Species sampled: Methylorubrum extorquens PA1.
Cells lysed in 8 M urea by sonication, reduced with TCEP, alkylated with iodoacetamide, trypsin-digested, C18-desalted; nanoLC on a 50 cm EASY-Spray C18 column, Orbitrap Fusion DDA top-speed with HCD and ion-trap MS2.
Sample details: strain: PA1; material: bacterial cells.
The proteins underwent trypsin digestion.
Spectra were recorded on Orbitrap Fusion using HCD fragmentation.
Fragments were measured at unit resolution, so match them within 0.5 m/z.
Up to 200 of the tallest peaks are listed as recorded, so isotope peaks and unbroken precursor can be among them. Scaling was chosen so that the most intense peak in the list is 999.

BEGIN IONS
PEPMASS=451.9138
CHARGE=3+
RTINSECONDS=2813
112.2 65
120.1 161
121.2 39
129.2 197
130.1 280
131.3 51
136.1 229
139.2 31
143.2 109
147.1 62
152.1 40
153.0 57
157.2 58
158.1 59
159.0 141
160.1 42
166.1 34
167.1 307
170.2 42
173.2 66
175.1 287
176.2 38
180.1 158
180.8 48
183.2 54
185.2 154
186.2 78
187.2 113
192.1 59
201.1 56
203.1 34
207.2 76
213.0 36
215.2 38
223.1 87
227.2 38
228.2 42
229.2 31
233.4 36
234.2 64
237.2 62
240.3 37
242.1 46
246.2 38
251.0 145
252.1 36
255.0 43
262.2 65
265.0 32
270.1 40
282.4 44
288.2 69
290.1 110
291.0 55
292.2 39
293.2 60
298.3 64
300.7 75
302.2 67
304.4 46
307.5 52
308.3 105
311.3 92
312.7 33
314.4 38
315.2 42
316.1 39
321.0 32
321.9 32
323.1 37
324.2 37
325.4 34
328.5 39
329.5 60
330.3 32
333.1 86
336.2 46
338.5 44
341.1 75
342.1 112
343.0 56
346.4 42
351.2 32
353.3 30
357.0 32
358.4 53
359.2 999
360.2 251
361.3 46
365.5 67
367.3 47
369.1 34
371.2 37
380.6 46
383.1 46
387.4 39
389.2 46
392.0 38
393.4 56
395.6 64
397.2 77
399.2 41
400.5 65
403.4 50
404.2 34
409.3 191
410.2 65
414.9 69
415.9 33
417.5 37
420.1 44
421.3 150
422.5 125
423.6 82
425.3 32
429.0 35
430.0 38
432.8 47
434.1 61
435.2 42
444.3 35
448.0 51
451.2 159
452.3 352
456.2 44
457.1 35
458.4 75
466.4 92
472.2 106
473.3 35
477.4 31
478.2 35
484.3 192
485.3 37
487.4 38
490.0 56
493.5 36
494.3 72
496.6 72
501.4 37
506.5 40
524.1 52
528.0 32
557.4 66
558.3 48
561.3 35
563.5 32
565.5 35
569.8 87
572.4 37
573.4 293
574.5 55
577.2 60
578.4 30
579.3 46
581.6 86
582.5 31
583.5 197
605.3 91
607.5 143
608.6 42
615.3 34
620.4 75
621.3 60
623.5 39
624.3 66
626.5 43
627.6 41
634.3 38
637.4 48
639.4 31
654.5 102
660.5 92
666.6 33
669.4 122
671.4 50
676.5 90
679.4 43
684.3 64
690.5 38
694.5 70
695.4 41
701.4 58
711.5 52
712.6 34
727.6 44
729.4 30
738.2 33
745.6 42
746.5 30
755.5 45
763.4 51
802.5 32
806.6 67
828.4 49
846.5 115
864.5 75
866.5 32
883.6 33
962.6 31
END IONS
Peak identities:
mz,ion
175.1,y1+
262.2,y2+
359.2,y3+
472.2,y4+
573.4,y5+
660.5,y6+
251.0,b2+
308.3,b3+
421.3,b4+
607.5,b5+
342.1,y3-NH3+
290.1,b3-H2O+
581.6,b11-H2O++
223.1,a2+
159.0,imm(W)
360.2,y3+ iso1
473.3,y4+ iso1
574.5,y5+ iso1
608.6,b5+ iso1
First choice: IHGLWSSTIPSR - 0.99
Calculated mass: 1352.7201 Da | Mass error: -0.4 ppm | Explained intensity: 23% | Bond coverage: 10 of 11 | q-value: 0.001 | Observed mass: 1352.720 Da